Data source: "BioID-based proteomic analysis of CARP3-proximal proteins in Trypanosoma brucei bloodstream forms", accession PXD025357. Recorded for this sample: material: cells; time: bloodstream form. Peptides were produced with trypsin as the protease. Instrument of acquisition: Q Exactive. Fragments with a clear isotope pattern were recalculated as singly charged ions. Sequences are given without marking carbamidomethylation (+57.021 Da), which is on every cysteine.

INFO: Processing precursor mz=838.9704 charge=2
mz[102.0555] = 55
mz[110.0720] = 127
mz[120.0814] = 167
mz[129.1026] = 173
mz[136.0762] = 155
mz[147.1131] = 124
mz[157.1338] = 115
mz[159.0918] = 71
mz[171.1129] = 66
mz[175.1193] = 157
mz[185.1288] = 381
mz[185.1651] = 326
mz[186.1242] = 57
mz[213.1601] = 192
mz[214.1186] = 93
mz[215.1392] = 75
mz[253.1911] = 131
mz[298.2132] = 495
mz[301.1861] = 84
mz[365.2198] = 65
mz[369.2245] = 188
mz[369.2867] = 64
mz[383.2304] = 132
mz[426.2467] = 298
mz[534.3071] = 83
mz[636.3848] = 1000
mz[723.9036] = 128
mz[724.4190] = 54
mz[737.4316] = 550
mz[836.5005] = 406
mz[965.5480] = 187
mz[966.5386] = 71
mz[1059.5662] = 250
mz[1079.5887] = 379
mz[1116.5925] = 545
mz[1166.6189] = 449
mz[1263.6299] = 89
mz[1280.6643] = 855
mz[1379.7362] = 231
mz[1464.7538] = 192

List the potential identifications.
  LAIVNSNEVTPLGPPR: 99%

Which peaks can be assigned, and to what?
imm E	102.0555
a2	157.1338
internal LG	171.1129
y1	175.1193
b2	185.1288
internal IV-28	185.1651
internal VN-28	186.1242
internal IV	213.1601
internal VN	214.1186
b3	298.2132
internal PLGP	365.2198
y3	369.2245
y4	426.2467
y6	636.3848
y7	737.4316
y8	836.5005
y9	965.5480
y10	1079.5887
y11	1166.6189
y12-17	1263.6299
y12	1280.6643
y13	1379.7362